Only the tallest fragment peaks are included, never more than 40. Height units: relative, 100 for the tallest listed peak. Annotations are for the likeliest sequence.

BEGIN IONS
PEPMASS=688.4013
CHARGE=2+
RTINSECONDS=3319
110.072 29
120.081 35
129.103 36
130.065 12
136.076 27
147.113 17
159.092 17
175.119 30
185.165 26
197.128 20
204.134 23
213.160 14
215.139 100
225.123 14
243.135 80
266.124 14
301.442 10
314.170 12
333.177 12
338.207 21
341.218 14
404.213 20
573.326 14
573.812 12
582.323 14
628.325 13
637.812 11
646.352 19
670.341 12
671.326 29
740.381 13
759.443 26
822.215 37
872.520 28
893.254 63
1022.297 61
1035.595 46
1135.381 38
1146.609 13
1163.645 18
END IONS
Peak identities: [(136.08, "Y immonium"), (175.12, "y1"), (185.17, "a2"), (213.16, "b2"), (341.22, "b3"), (573.33, "y9-H2O++"), (573.81, "y9-NH3++"), (582.32, "y9++"), (646.35, "y5"), (759.44, "y6"), (872.52, "y7"), (1146.61, "y9-NH3"), (1163.65, "y9")]
ID: VLQYLIDEVKR - 99%
Modifications: none
Theoretical neutral mass: 1374.7871 Da
Precursor error: +0.7 ppm
Cleavages seen: 6 of 10
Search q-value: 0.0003
From protein: Uncharacterized protein si:dkey-250d21.1 (si:dkey-250d21.1, A0A8M1RR96)
Precursor neutral mass: 1374.788 Da
Residues whose order the peaks leave open: V1-L2, D7-K10

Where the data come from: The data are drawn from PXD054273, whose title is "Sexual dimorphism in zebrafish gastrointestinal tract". Biological source: Danio rerio. Sample conditions: material: gastrointestinal tract. Proteins were digested with trypsin. The instrument was Q Exactive HF, and the fragmentation method was HCD.